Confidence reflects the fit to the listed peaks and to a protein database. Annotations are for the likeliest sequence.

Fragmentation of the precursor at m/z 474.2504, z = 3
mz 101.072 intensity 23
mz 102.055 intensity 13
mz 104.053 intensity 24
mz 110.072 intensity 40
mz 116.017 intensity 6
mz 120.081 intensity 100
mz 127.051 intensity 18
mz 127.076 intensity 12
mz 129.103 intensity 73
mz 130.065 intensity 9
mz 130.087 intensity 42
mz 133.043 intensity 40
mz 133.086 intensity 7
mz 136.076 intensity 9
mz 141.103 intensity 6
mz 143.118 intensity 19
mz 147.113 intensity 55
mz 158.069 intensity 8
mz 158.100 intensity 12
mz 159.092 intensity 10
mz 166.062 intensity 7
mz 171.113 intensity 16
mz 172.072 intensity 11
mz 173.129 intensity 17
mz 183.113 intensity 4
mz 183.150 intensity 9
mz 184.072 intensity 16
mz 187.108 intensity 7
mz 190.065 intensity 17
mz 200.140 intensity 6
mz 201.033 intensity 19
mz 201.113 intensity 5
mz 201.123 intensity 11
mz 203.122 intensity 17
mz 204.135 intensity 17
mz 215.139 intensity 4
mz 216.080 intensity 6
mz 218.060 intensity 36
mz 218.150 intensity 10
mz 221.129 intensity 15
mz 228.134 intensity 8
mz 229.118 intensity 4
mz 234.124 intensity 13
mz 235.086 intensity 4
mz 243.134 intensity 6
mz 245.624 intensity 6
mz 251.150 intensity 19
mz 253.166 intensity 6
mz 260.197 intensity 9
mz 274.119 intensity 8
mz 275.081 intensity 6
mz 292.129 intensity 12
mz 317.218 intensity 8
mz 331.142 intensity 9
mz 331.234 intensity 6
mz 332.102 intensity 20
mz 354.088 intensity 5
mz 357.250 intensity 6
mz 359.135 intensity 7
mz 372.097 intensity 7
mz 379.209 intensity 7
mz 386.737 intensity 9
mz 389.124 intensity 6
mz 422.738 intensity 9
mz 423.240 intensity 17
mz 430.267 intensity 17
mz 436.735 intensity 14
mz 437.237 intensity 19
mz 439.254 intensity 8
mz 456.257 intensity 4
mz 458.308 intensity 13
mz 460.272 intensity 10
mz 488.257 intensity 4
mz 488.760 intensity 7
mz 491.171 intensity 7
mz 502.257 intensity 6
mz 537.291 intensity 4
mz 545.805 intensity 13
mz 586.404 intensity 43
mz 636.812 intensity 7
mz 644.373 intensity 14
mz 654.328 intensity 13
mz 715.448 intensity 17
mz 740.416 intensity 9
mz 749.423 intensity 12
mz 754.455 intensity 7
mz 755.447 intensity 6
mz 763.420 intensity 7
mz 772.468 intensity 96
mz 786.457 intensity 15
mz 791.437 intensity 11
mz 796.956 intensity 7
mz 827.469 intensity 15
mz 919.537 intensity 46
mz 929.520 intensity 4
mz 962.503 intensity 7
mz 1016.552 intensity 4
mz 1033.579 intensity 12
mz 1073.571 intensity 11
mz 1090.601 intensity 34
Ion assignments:
m/z 147.113: y1 +K
m/z 204.135: y2 +G
m/z 317.218: y3 +L
m/z 586.404: y5 +LR
m/z 715.448: y6 +E
m/z 772.468: y7 +G
m/z 386.737: y7++
m/z 919.537: y8 +F
m/z 460.272: y8++
m/z 1033.579: y9 +N
m/z 1090.601: y10 +G
m/z 545.805: y10++
m/z 654.328: y12++ +GC[+57.0215]
m/z 171.113: b2 +IG
m/z 331.142: b3 +C[+57.0215]
m/z 129.103: y1-H2O
m/z 130.087: y1-NH3
m/z 187.108: y2-NH3
m/z 754.455: y7-H2O
m/z 755.447: y7-NH3
m/z 1016.552: y9-NH3
m/z 1073.571: y10-NH3
m/z 537.291: y10-NH3++
m/z 143.118: a2
m/z 275.081: int GC[+57.0215]G
m/z 332.102: int C[+57.0215]GN
m/z 389.124: int GC[+57.0215]GN
m/z 456.257: int GELR
m/z 102.055: E immonium
m/z 120.081: F immonium
m/z 133.043: C(cam) immonium
ID: IGC[+57.0215]GNFGELRLGK
Confidence: 0.99
Modified residues: carbamidomethylation on C3 | Monoisotopic mass: 1419.7293 Da | Intensity explained: 50% | Cleavages seen: 11 of 12 | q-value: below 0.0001

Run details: This sample is of Mus musculus origin. Sample details: fraction: SAX fraction pH 11. Protease for the digest: trypsin. MS/MS fragmentation: HCD.